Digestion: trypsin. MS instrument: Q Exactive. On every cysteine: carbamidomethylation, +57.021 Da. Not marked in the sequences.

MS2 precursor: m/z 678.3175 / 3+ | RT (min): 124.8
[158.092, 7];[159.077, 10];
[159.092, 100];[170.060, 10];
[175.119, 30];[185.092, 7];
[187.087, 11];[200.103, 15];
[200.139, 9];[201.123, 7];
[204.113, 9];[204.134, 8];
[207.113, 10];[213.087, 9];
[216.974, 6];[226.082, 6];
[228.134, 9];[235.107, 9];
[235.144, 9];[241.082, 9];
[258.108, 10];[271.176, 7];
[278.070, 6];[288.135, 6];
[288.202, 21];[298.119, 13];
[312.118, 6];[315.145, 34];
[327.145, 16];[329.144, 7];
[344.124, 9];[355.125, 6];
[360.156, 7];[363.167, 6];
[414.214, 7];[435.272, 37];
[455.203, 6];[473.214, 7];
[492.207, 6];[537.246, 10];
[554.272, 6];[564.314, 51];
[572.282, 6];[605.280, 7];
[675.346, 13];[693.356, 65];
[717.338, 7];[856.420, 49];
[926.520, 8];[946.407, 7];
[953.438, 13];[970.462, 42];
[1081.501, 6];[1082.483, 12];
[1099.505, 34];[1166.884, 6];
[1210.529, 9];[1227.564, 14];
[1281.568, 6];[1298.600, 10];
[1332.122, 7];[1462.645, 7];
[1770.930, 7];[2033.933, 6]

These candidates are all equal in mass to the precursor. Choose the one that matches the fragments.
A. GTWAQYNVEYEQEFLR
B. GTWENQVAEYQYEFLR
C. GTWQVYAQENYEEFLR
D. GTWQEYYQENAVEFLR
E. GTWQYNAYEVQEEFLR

GTWQVYAQENYEEFLR, option C.

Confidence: 0.99
Fragment ions: y1-17 (158.09) | b2 (159.08) | immonium W (159.09) | y1 (175.12) | internal AQ (200.10) | internal QV-28 (200.14) | internal YA-28 (207.11) | internal QV (228.13) | internal YA (235.11) | internal QE (258.11) | y2-17 (271.18) | internal TW (288.14) | y2 (288.20) | internal WQ (315.15) | b3-18 (327.15) | internal AQE (329.14) | internal YAQ (363.17) | internal WQV (414.21) | y3 (435.27) | b4-18 (455.20) | b4 (473.21) | internal YAQE (492.21) | b5-18 (554.27) | y4 (564.31) | b5 (572.28) | y9-18^2+ (605.28) | y5-18 (675.35) | y5 (693.36) | b6-18 (717.34) | y6 (856.42) | y7-17 (953.44) | y7 (970.46) | y8-18 (1081.50) | y8-17 (1082.48) | y8 (1099.51) | y9-17 (1210.53) | y9 (1227.56) | y10-17 (1281.57) | y10 (1298.60)